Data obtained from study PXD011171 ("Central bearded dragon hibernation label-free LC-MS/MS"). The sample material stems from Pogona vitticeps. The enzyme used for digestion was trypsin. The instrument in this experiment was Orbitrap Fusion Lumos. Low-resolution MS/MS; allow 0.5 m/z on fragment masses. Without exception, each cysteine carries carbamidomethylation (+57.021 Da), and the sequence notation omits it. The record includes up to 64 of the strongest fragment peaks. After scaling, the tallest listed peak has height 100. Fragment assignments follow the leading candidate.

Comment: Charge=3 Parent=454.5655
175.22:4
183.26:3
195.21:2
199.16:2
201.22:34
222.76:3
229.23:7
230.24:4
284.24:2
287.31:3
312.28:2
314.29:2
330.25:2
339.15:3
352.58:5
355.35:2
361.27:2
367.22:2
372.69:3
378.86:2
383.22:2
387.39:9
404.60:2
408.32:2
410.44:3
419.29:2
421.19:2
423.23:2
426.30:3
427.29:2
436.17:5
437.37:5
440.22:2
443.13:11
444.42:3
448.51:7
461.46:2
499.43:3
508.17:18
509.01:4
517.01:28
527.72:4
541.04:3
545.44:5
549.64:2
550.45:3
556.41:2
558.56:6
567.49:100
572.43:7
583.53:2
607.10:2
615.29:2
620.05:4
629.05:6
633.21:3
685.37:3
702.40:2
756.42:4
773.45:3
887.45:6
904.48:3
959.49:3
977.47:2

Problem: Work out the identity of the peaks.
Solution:
175.22	y1 +R
444.42	y3 +LR
702.40	y5 +EE
773.45	y6 +A
387.39	y6^2
904.48	y7 +M
517.01	y8^2 +Q
567.49	y9^2 +T
229.23	b2 +DL
556.41	y4-NH3
201.22	a2

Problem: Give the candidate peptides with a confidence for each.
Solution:
1. DLTQMAEELRR, 99%